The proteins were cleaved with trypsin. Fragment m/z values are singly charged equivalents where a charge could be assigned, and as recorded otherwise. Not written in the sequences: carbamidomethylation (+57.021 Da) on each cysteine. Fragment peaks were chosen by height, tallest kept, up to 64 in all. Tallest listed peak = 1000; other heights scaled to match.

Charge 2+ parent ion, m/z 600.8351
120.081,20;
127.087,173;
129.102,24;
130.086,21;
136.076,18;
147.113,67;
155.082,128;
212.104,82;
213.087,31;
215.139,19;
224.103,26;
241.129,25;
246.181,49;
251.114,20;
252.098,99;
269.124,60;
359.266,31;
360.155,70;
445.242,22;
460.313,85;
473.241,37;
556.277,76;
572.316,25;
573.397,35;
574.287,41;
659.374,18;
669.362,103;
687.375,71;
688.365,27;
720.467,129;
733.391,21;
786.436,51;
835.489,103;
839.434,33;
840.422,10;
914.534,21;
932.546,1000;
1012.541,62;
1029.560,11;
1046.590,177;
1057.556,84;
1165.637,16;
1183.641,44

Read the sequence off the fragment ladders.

The neutral mass calculated from the precursor m/z 600.8351 and charge 2+ is 1199.656 Da.

y ladder from the C-terminus, baseline water + proton = 19.018:
y1 147.113: +128.095 = K
y2 246.181: +99.068 = V
y3 359.266: +113.085 = L/I
y4 460.313: +101.047 = T
y5 573.397: +113.084 = L/I
y6 720.467: +147.070 = F
y7 835.489: +115.022 = D
y8 932.546: +97.057 = P
y9 1046.590: +114.044 = N
Subtracting the last y ion from MH+: 154.07 = maybe G + P; order not shown

b fragments, read from the N-terminus, starting with one proton (1.007):
b2 155.082: +154.075 = maybe G + P; order not shown
b3 269.124: +114.042 = N

Sequence with mass gaps: <154.075>NPDFLTLVK. Mass does not tell L from I, so L stands for either.

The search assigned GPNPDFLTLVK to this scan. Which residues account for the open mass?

GP accounts for the 154.075 gap (calc. 154.074).
The whole peptide comes to 1199.655 Da, against 1199.656 measured.

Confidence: secure, 99%
Peak identities: 147.113 y(1), 246.181 y(2), 359.266 y(3), 460.313 y(4), 573.397 y(5), 720.467 y(6), 835.489 y(7), 932.546 y(8), 1046.590 y(9), 155.082 b(2), 269.124 b(3), 129.102 y(1)-H2O, 130.086 y(1)-NH3, 914.534 y(8)-H2O, 1029.560 y(9)-NH3, 251.114 b(3)-H2O, 252.098 b(3)-NH3, 127.087 a(2), 241.129 a(3), 212.104 int PN, 213.087 int PD, 215.139 int LT, 360.155 int PDF, 473.241 int PDFL, 574.287 int PDFLT, 687.375 int PDFLTL, 120.081 F immonium